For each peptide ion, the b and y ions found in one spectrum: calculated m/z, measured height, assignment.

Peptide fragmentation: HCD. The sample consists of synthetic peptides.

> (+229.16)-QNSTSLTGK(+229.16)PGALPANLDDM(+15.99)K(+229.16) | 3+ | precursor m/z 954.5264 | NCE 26
<peaks>
[523.311, 29] [y2],
[638.338, 14] [y3],
[688.401, 71] [b9++],
[800.957, 29] [b12++],
[857.499, 100] [b13++],
[1112.620, 14] [b18++],
[1148.582, 29] [y8],
[1170.134, 43] [b19++],
[1486.777, 14] [y12]
</peaks>

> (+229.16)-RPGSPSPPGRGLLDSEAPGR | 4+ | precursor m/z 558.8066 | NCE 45
<peaks>
[165.100, 6] [y3++],
[175.119, 76] [y1],
[193.639, 14] [b1++],
[232.140, 6] [y2],
[270.676, 13] [b3++],
[314.192, 22] [b4++],
[329.193, 55] [y3],
[362.719, 7] [b5++],
[386.271, 26] [b1],
[400.230, 84] [y4],
[406.235, 72] [b6++],
[406.902, 7] [b10+++],
[425.909, 4] [b11+++],
[454.761, 11] [b7++],
[501.298, 9] [b13+++],
[503.288, 4] [b8++],
[529.273, 12] [y5],
[531.798, 18] [b9++],
[539.641, 49] [b14+++],
[568.651, 7] [b15+++],
[611.665, 14] [b16+++],
[614.326, 6] [y12++],
[616.305, 100] [y6],
[627.378, 11] [b4],
[662.852, 43] [y13++],
[711.378, 41] [y14++],
[731.332, 40] [y7],
[754.894, 18] [y15++],
[803.421, 12] [y16++],
[808.957, 18] [b14++],
[811.462, 14] [b6],
[844.416, 22] [y8],
[875.448, 6] [y18++],
[916.994, 6] [b16++],
[923.974, 9] [y19++],
[1014.521, 23] [y10]
</peaks>

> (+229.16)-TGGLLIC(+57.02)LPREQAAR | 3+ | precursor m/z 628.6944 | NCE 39
<peaks>
[175.119, 72] [y1],
[246.156, 5] [y2],
[317.193, 7] [y3],
[331.218, 10] [b1],
[388.239, 4] [b2],
[414.228, 8] [y7++],
[445.261, 48] [b3],
[470.770, 4] [y8++],
[550.785, 4] [y9++],
[558.345, 100] [b4],
[574.294, 11] [y5],
[607.327, 5] [y10++],
[655.894, 4] [b10++],
[663.869, 5] [y11++],
[671.429, 93] [b5],
[720.416, 4] [b11++],
[748.922, 3] [y13++],
[777.433, 15] [y14++],
[784.513, 28] [b6],
[819.964, 10] [b13++],
[827.448, 9] [y7],
[855.482, 11] [b14++],
[940.532, 3] [y8],
[944.544, 15] [b7],
[1100.563, 6] [y9],
[1213.647, 3] [y10]
</peaks>

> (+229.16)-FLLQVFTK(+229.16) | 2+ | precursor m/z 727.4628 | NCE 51
<peaks>
[376.276, 21] [y1],
[377.239, 100] [b1],
[477.323, 11] [y2],
[490.323, 58] [b2],
[603.407, 24] [b3],
[624.392, 8] [y3],
[723.460, 3] [y4],
[731.465, 14] [b4],
[830.534, 1] [b5]
</peaks>

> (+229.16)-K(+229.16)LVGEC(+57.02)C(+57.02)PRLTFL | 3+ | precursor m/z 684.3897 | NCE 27
<peaks>
[132.102, 3] [y1],
[279.170, 14] [y2],
[294.218, 20] [b1++],
[350.760, 33] [b2++],
[400.294, 100] [b3++],
[428.805, 14] [b4++],
[493.326, 40] [b5++],
[573.341, 13] [b6++],
[653.357, 36] [b7++],
[746.456, 14] [y6],
[886.999, 7] [b11++],
[906.487, 8] [y7],
[960.534, 11] [b12++],
[1066.517, 8] [y8],
[1252.581, 27] [y10],
[1351.650, 6] [y11]
</peaks>

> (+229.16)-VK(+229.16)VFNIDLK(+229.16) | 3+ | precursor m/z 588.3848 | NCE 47
<peaks>
[329.239, 64] [b1],
[343.752, 78] [b2++],
[376.276, 88] [y1],
[393.286, 45] [b3++],
[466.820, 29] [b4++],
[489.360, 100] [y2],
[523.842, 42] [b5++],
[580.384, 5] [b6++],
[604.387, 37] [y3],
[637.897, 27] [b7++],
[686.497, 17] [b2],
[717.471, 11] [y4],
[717.958, 3] [y8++],
[785.565, 7] [b3],
[831.514, 12] [y5],
[932.633, 4] [b4],
[978.582, 9] [y6],
[1046.676, 10] [b5],
[1077.651, 4] [y7],
[1274.787, 4] [b7]
</peaks>

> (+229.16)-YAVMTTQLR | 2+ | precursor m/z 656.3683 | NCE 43
<peaks>
[175.119, 88] [y1],
[288.203, 15] [y2],
[393.234, 53] [b1],
[416.262, 7] [y3],
[464.271, 75] [b2],
[517.309, 9] [y4],
[563.339, 100] [b3],
[618.357, 7] [y5],
[694.380, 51] [b4],
[749.397, 13] [y6],
[795.427, 19] [b5],
[848.466, 14] [y7],
[896.475, 6] [b6],
[919.503, 28] [y8],
[1024.533, 5] [b7]
</peaks>

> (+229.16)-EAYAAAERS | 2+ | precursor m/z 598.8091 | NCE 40
<peaks>
[106.050, 7] [y1],
[262.151, 48] [y2],
[359.213, 55] [b1],
[430.250, 50] [b2],
[533.268, 9] [y5],
[546.288, 16] [b8++],
[593.313, 63] [b3],
[604.305, 17] [y6],
[664.350, 100] [b4],
[735.387, 99] [b5],
[767.368, 23] [y7],
[806.425, 49] [b6],
[838.405, 42] [y8],
[935.467, 23] [b7]
</peaks>

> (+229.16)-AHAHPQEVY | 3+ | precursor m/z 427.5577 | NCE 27
<peaks>
[182.081, 26] [y1],
[281.150, 1] [y2],
[323.685, 8] [b4++],
[372.211, 2] [b5++],
[436.240, 23] [b6++],
[438.266, 2] [b2],
[500.762, 100] [b7++],
[509.303, 8] [b3],
[550.296, 26] [b8++],
[646.362, 32] [b4]
</peaks>

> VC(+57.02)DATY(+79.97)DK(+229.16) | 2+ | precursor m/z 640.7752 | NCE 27
<peaks>
[260.106, 100] [b2],
[375.133, 70] [b3],
[376.276, 33] [y1],
[418.194, 20] [y4++],
[446.170, 39] [b4],
[453.712, 15] [y5++],
[491.303, 54] [y2],
[511.226, 13] [y6++],
[547.218, 8] [b5],
[591.241, 69] [y7++],
[734.332, 66] [y3],
[790.248, 4] [b6],
[835.380, 91] [y4],
[905.275, 5] [b7],
[906.417, 51] [y5],
[1021.444, 99] [y6]
</peaks>

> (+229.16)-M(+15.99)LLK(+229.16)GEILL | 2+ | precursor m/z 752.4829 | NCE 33
<peaks>
[245.186, 7] [y2],
[377.206, 16] [b1],
[480.819, 14] [b4++],
[490.290, 6] [b2],
[509.330, 4] [b5++],
[573.852, 68] [b6++],
[603.374, 8] [b3],
[630.393, 91] [b7++],
[686.936, 100] [b8++],
[901.592, 11] [y6],
[1014.676, 7] [y7],
[1127.760, 11] [y8],
[1146.696, 1] [b6],
[1259.780, 1] [b7]
</peaks>

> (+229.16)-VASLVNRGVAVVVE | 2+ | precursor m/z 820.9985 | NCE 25
<peaks>
[148.060, 1] [y1],
[247.129, 7] [y2],
[329.239, 11] [b1],
[346.197, 5] [y3],
[400.276, 6] [b2],
[445.266, 2] [y4],
[485.306, 2] [b7++],
[487.308, 2] [b3],
[516.303, 2] [y5],
[563.351, 4] [b9++],
[598.869, 5] [b10++],
[600.392, 3] [b4],
[648.404, 33] [b11++],
[697.938, 80] [b12++],
[699.460, 3] [b5],
[747.472, 100] [b13++],
[942.537, 2] [y9],
[969.604, 1] [b7],
[1041.605, 1] [y10],
[1125.694, 1] [b9],
[1196.731, 1] [b10],
[1241.721, 2] [y12],
[1295.800, 3] [b11],
[1312.758, 3] [y13],
[1394.868, 1] [b12]
</peaks>

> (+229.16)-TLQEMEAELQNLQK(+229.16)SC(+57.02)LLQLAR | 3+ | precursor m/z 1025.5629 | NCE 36
<peaks>
[175.119, 65] [y1],
[246.156, 18] [y2],
[331.218, 62] [b1],
[359.240, 21] [y3],
[444.302, 41] [b2],
[487.299, 29] [y4],
[572.361, 38] [b3],
[600.383, 24] [y5],
[659.397, 21] [y9++],
[701.403, 74] [b4],
[713.467, 21] [y6],
[723.427, 15] [y10++],
[779.969, 15] [y11++],
[832.444, 38] [b5],
[836.990, 21] [y12++],
[873.497, 15] [y7],
[901.019, 15] [y13++],
[957.561, 53] [y14++],
[960.530, 76] [y8],
[961.486, 74] [b6],
[1022.083, 12] [y15++],
[1032.523, 35] [b7],
[1057.601, 29] [y16++],
[1058.080, 56] [b14++],
[1122.123, 12] [y17++],
[1161.566, 100] [b8],
[1187.643, 21] [y18++],
[1252.164, 15] [y19++],
[1274.650, 35] [b9],
[1294.695, 15] [b18++],
[1316.193, 21] [y20++],
[1317.787, 24] [y9],
[1358.724, 15] [b19++],
[1372.735, 24] [y21++],
[1402.708, 24] [b10],
[1445.846, 26] [y10],
[1450.785, 32] [b21++],
[1516.751, 15] [b11],
[1672.973, 15] [y12]
</peaks>